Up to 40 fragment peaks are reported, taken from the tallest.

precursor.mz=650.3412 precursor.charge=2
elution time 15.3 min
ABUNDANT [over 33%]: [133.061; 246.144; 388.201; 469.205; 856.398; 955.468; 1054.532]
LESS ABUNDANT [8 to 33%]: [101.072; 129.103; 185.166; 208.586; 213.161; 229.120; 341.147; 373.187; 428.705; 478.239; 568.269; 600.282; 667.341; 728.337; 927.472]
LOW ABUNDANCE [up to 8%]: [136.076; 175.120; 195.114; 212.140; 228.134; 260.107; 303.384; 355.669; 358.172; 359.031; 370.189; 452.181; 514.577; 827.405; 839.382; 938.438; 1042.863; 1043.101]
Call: KMQPDQQVVIN [0.99]
PTMs: none
Molecular formula: C55H94N16O18S
Theoretical neutral mass: 1298.6653 Da
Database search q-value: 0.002
Organism: Homo sapiens
Measured neutral mass: 1298.668 Da
Cleavage: one end was not made by the enzyme
Ion assignments: 133.06 [y1], 955.47 [b8], 856.40 [b7], 246.14 [y2], 388.20 [b3], 1054.53 [b9], 469.21 [QPDQ internal], 185.17 [VI-CO internal], 568.27 [PDQQV internal], 728.34 [b6], 478.24 [b8^2], 213.16 [VI internal], 101.07 [imm. Q], 341.15 [QPD internal], 428.71 [b7^2], 667.34 [PDQQVV internal], 927.47 [a8], 229.12 [y2-NH3], 600.28 [b5], 839.38 [b7-NH3], 228.13 [y2-H2O], 938.44 [b8-NH3], 370.19 [b3-H2O], 260.11 [MQ internal], 355.67 [b6-H2O^2]

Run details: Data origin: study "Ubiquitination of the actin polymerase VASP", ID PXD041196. The material is from Homo sapiens. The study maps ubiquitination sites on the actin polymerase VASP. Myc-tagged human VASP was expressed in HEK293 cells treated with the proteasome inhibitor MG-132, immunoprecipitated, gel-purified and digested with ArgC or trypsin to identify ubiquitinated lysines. Recorded for this sample: strain: HEK293; material: immunoprecipitated Myc-VASP gel band; genotype: overexpression of Myc-tagged human VASP; treatment: MG-132; dose: 10 µM; time: 1 h; extract: Myc immunoprecipitation. Protease used: trypsin. Fragmentation was carried out by HCD, with Q Exactive HF as the instrument.